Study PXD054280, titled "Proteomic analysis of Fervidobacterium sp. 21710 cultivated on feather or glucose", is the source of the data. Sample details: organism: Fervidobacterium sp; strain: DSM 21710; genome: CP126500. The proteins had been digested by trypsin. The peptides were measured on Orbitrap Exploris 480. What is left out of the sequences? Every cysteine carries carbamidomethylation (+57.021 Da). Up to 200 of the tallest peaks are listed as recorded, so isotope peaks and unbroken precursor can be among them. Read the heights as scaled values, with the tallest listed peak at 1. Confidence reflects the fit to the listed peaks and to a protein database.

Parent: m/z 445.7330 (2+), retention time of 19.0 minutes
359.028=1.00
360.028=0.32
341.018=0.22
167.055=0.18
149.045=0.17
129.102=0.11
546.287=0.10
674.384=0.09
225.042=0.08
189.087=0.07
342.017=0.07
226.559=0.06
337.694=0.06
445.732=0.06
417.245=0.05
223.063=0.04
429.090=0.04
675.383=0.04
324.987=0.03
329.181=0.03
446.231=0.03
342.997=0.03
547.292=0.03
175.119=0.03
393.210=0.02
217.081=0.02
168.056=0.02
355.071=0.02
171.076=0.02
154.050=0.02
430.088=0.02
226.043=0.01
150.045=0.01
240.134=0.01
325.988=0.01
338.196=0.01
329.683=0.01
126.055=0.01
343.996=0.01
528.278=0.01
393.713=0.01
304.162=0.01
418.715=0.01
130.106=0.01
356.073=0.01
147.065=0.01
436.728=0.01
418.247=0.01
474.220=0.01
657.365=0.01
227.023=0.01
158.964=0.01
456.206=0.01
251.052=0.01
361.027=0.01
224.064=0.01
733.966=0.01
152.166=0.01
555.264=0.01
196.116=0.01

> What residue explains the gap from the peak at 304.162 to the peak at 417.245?
Taking the difference yields 113.083, in agreement with leucine or isoleucine (L/I), residue mass 113.084.

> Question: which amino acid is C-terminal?
Arginine (R).

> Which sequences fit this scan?
SEKELER - high

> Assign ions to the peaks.
y4 at 546.287, y5 at 674.384, a2 at 189.087, y5^2+ at 337.694, parent^2+ at 445.732, y3 at 417.245, y5 M+1 at 675.383, y5-NH3^2+ at 329.181, parent^2+ M+1 at 446.231, y4 M+1 at 547.292, y1 at 175.119, y6-H2O^2+ at 393.210, b2 at 217.081, y5^2+ M+1 at 338.196, y5-NH3^2+ M+1 at 329.683, y4-H2O at 528.278, y6-H2O^2+ M+1 at 393.713, y2 at 304.162, parent-H2O^2+ at 436.728, y3 M+1 at 418.247, b4 at 474.220, b4-H2O at 456.206